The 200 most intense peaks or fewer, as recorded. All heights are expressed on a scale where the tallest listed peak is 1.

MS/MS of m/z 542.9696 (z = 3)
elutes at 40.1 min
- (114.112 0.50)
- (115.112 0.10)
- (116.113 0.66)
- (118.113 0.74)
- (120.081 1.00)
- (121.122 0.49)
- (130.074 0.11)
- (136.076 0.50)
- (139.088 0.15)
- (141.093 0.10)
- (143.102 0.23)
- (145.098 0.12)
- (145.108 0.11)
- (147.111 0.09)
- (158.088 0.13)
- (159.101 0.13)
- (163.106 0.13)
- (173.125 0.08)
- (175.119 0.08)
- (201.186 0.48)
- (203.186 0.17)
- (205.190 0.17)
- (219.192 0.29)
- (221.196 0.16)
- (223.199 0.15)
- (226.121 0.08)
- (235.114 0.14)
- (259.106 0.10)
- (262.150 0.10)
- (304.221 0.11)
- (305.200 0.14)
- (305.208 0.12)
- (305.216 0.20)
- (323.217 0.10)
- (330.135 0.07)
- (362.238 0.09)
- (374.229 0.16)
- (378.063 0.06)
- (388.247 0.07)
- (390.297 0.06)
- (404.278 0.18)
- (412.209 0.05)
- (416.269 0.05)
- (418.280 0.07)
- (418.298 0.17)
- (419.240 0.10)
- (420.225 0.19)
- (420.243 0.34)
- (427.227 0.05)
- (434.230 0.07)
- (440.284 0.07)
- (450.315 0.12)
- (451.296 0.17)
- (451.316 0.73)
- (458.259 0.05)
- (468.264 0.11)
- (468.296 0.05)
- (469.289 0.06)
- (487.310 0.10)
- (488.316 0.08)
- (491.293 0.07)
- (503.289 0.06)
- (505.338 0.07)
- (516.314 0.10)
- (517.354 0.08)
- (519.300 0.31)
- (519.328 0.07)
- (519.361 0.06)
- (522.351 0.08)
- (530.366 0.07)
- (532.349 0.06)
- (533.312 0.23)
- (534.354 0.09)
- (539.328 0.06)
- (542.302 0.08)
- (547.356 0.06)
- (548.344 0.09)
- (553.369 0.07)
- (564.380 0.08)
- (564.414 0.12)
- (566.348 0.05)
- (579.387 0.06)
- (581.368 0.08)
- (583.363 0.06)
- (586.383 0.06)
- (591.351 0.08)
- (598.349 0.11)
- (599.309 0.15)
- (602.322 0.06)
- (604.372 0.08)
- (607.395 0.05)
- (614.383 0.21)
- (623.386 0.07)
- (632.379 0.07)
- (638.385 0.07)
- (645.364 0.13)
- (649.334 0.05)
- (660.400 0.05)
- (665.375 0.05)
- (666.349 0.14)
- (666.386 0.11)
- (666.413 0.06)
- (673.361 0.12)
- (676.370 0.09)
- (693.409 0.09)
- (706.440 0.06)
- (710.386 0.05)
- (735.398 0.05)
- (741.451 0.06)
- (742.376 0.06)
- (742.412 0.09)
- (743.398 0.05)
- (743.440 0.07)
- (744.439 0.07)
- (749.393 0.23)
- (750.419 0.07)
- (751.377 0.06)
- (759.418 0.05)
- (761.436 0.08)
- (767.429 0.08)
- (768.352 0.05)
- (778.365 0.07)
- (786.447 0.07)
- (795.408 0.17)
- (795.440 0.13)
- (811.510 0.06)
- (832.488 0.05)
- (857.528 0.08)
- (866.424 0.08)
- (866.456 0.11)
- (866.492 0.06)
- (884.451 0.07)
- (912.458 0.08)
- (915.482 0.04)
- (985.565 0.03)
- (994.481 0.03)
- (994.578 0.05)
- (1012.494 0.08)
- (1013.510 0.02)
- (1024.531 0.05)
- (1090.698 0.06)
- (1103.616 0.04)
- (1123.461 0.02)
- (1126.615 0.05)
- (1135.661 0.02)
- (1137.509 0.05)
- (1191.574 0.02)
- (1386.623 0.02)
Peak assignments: 451.32 y1 +K(+304.21), 614.38 y2 +Y, 761.44 y3 +F, 832.49 y4 +A, 420.24 b1 +(+304.21)-D, 519.30 b2 +V, 666.39 b3 +F, 795.41 b4 +E, 866.46 b5 +A, 1013.51 b6 +F, 743.44 y3-H2O, 638.39 a3, 136.08 imm Y, 114.11 reporter, 115.11 reporter, 116.11 reporter, 118.11 reporter, 121.12 reporter
Plausible peptides:
1. (+304.21)-DVFEAFYK(+304.21) - very high
Backbone bonds with an ion: 7 of 7
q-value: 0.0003

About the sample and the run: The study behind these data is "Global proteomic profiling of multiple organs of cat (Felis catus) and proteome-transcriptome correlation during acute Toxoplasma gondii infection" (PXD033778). The sample was obtained from Felis catus. Sample conditions: time: 7 days post-infection. Proteolytic enzyme: trypsin. Spectra from TripleTOF 5600.